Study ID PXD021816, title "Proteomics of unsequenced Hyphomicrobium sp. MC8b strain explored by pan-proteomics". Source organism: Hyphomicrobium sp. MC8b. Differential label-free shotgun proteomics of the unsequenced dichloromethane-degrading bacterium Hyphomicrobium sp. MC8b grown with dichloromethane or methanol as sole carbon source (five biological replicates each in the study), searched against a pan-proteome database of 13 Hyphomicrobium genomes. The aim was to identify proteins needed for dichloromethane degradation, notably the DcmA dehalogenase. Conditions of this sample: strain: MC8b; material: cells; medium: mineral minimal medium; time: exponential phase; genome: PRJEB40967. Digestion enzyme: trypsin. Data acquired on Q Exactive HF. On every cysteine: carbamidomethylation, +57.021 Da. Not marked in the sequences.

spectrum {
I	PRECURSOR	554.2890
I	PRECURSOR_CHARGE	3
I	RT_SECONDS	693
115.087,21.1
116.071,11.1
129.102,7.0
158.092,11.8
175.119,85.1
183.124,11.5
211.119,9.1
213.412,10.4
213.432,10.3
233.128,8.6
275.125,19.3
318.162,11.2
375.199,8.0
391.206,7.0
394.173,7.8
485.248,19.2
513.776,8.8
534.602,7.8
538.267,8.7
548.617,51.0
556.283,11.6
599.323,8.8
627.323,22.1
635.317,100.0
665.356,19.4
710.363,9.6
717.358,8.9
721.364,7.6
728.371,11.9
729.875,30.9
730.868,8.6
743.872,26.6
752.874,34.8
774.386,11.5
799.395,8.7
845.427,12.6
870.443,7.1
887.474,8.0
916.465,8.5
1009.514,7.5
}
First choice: RAQEAATAARPYAER [almost certain]
Modifications: none | Molecular formula: C69H113N25O23 | Calculated monoisotopic mass: 1659.8441 Da | Precursor mass error: +0.6 ppm | Backbone bonds with an ion: 12 of 14 | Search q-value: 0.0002 | Protein match: ATP synthase gamma chain (atpG, A0A1I7NTF7) | Location: 34-48 | Order taken from the database: Q3-E4, A13-E14
Peak assignments:
158.092,y1-NH3
175.119,y1
211.119,b2-NH3
318.162,y5++
375.199,y3
391.206,b8-H2O++
485.248,b4
513.776,b10++
538.267,y4
548.617,parent-NH3+++
556.283,b5
599.323,a6
627.323,b6
635.317,y5
710.363,b7-H2O
717.358,y13++
728.371,b7
743.872,b14++
752.874,y14++
774.386,y6-NH3
799.395,b8
845.427,y7-NH3
870.443,b9
916.465,y8-NH3
1009.514,b10-NH3